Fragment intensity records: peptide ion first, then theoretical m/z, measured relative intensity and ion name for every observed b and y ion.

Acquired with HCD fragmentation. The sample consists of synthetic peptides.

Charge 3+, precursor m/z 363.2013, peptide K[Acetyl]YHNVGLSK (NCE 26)
147.113	32	y1
174.118	2	y3²⁺
234.145	73	y2
236.121	7	b3²⁺
293.143	48	b4²⁺
334.176	4	b2
342.677	7	b5²⁺
347.229	17	y3
371.188	10	b6²⁺
377.714	45	y7²⁺
404.250	100	y4
459.246	40	y8²⁺
471.235	51	b3
503.319	16	y5
585.278	46	b4
617.362	24	y6
684.346	6	b5
741.368	26	b6
854.452	4	b7

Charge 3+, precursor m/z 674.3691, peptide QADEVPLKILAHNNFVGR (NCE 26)
200.103	10	b2
315.130	2	b3
422.215	7	y7²⁺
444.173	5	b4
457.733	5	y8²⁺
514.275	5	y9²⁺
543.241	7	b5
570.817	5	y10²⁺
592.320	5	y5
634.865	7	y11²⁺
691.407	2	y12²⁺
706.363	14	y6
739.933	100	y13²⁺
789.467	17	y14²⁺
843.422	14	y7
853.989	10	y15²⁺
911.502	40	y16²⁺
914.459	10	y8
947.021	12	y17²⁺
1027.543	5	y9
1140.627	5	y10

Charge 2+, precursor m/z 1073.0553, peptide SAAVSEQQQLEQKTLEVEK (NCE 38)
147.113	15	y1
159.076	44	b2
230.114	100	b3
276.155	19	y2
329.182	19	b4
375.224	20	y3
416.214	6	b5
504.266	15	y4
545.257	3	b6
617.350	11	y5
673.315	3	b7
718.398	19	y6
801.374	2	b8
846.493	14	y7
865.452	2	y14²⁺
908.968	2	y15²⁺
974.552	11	y8
1103.594	12	y9
1216.678	10	y10
1344.737	8	y11
1472.796	2	y12

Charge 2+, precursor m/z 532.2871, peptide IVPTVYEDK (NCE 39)
147.113	25	y1
213.160	26	b2
262.140	83	y2
391.182	34	y3
426.211	33	y7²⁺
554.246	100	y4
653.314	60	y5
754.362	84	y6
851.415	67	y7

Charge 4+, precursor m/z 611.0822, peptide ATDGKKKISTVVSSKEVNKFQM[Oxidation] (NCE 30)
166.053	67	y1
173.092	44	b2
294.112	22	y2
365.216	22	b7²⁺
421.758	67	b8²⁺
441.180	11	y3
465.274	22	b9²⁺
515.798	33	b10²⁺
553.981	44	b16³⁺
563.782	22	y9²⁺
565.332	67	b11²⁺
569.275	11	y4
587.004	11	b17³⁺
601.330	11	b6
614.867	44	b12²⁺
656.832	100	y11²⁺
657.031	22	y17³⁺
658.383	33	b13²⁺
683.318	56	y5
701.899	33	b14²⁺
706.366	33	y12²⁺
718.737	33	y19³⁺
729.425	11	b7
756.890	22	y13²⁺
757.079	89	y20³⁺
765.946	22	b15²⁺
782.387	56	y6
790.761	11	y21³⁺
800.406	67	y14²⁺
856.948	22	y15²⁺
911.429	44	y7

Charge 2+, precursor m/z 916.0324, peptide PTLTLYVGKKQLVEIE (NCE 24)
689.387	20	b6
721.443	40	b13²⁺
785.964	60	b14²⁺
842.506	100	b15²⁺
1305.741	10	y11

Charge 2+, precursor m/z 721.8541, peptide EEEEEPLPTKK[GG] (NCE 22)
259.092	18	b2
261.156	12	y1
388.135	17	b3
389.251	5	y2
399.248	2	y6²⁺
490.298	2	y3
517.178	10	b4
528.290	1	y8²⁺
587.351	59	y4
592.812	9	y9²⁺
646.220	31	b5
657.333	2	y10²⁺
700.435	4	y5
743.273	3	b6
797.488	100	y6
856.357	17	b7
926.531	14	y7
1054.458	2	b9
1055.573	8	y8
1182.552	4	b10
1184.616	5	y9

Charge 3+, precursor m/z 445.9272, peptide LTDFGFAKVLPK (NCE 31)
147.113	21	y1
215.139	19	b2
244.166	100	y2
330.166	2	b3
357.250	12	y3
401.763	8	y7²⁺
430.274	22	y8²⁺
456.318	6	y4
503.808	39	y9²⁺
561.321	26	y10²⁺
584.413	9	y5
611.845	28	y11²⁺
655.450	20	y6
752.361	1	b7
802.519	9	y7
859.540	33	y8
880.456	3	b8
979.525	19	b9
1006.608	8	y9
1121.635	1	y10